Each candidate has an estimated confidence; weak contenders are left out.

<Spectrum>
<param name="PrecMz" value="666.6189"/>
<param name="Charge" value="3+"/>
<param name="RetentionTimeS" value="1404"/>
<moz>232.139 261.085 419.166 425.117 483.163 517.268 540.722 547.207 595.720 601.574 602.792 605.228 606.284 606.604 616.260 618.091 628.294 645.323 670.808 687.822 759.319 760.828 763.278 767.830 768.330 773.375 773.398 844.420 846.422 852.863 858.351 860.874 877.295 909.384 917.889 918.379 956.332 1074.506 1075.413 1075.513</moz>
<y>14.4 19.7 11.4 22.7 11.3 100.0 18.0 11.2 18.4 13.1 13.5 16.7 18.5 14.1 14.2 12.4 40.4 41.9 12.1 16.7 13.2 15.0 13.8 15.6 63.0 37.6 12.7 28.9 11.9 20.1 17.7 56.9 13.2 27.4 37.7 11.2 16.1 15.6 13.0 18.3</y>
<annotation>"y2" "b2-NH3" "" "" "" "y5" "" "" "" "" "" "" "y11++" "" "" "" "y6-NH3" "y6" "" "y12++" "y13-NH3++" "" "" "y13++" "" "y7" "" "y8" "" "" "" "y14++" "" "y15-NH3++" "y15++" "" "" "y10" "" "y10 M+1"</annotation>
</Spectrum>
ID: YNWC[+57.0215]YHTEAQQGLDGR
Assignment confidence: 99%
Modified residues: carbamidomethylation on C4
Calculated mass: 1996.8486 Da
Precursor error: -6.9 ppm
Backbone bonds with an ion: 11 of 15
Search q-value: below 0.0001
Order not fixed by the main ion series: T7-E8, G12-D14, G15-R16

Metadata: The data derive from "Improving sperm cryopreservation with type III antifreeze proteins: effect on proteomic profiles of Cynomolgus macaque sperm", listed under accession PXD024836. Sample conditions: organism: Macaca fascicularis; material: sperm. Protease for the digest: trypsin. Spectra from timsTOF Pro.